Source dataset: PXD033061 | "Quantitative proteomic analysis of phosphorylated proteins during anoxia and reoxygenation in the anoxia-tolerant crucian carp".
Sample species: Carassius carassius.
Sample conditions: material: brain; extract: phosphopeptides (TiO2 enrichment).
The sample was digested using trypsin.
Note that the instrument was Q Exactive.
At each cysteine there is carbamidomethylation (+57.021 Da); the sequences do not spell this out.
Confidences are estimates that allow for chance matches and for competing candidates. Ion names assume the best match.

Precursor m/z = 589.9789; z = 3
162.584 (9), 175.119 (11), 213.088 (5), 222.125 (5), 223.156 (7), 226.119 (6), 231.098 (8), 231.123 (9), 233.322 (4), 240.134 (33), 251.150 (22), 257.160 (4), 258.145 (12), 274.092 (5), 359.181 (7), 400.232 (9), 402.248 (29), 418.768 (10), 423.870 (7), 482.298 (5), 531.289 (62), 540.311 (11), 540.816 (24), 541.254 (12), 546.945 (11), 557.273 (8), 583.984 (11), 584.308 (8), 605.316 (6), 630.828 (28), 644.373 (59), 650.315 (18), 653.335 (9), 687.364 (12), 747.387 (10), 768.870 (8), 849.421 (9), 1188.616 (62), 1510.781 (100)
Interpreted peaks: 175.119 is y1, 402.248 is y3, 531.289 is y4, 644.373 is y5, 630.828 is y10^2, 687.364 is y11^2, 1510.781 is y12, 258.145 is b2, 747.387 is y12-17^2, 240.134 is b2-18, 849.421 is b7-18, 583.984 is precursor-18^3, 584.308 is precursor-17^3, 213.088 is int. TE-18, 223.156 is int. HL-28, 231.098 is int. TE, 251.150 is int. HL
Best match: EKHLTEEEKLEINR
Certainty: 99%
Other candidates: none close
Modifications: none; Mass error: -0.8 ppm; Intensity explained: 63%; Bonds covered: 7 of 13; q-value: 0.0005; Precursor neutral mass: 1766.915 Da